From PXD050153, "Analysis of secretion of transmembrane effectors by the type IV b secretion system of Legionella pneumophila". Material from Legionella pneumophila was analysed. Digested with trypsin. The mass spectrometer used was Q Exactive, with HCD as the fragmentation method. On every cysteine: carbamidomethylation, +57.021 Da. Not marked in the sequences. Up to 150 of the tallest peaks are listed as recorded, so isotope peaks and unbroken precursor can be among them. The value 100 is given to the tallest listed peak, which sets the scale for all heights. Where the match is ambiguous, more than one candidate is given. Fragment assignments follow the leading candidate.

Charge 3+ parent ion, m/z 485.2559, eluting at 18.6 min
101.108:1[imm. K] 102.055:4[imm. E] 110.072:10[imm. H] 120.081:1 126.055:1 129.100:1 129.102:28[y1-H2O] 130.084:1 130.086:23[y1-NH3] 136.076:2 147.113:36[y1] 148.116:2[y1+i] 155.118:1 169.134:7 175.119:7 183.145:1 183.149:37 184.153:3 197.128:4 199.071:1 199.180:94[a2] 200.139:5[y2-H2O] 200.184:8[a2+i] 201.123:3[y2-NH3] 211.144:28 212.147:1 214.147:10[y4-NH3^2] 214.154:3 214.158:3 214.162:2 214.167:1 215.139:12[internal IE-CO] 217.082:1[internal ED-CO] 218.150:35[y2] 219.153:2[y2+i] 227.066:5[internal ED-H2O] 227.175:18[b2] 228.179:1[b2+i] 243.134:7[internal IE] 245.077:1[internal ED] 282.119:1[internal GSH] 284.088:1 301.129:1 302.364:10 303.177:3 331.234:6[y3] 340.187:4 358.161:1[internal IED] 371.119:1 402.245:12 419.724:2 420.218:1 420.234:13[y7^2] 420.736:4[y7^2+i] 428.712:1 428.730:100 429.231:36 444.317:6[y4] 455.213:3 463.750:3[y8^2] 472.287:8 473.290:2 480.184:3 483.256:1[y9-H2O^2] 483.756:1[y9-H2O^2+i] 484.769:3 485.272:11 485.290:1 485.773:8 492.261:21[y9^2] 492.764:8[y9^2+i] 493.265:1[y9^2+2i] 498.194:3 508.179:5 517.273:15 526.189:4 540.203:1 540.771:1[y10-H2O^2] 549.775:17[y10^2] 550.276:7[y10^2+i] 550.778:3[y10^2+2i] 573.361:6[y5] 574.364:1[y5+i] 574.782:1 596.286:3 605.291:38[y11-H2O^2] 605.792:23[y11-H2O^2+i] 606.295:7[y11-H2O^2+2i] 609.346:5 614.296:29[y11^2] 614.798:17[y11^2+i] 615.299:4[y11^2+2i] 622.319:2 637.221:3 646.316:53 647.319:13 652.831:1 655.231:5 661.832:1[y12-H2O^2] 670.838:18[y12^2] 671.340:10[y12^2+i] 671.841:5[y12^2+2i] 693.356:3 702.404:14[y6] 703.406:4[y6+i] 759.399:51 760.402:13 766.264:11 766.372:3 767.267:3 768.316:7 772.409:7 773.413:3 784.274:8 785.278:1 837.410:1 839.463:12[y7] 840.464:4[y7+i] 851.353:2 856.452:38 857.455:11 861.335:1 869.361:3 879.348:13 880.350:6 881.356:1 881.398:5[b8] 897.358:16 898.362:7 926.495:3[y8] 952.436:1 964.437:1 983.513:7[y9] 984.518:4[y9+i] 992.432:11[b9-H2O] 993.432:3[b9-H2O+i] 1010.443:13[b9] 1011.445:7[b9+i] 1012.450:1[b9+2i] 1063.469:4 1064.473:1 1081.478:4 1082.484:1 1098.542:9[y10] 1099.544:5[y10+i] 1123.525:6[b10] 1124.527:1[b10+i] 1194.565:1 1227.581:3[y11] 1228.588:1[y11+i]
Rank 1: IIEDGSHEELLAK, 99%
Mods: none | Formula: C63H104N16O23 | Monoisotopic mass: 1452.7460 Da | Mass error: -0.1 ppm | Intensity explained: 51% | Bonds covered: 12 of 12 | Measured neutral mass: 1452.746 Da | Order not shown by the fragments: none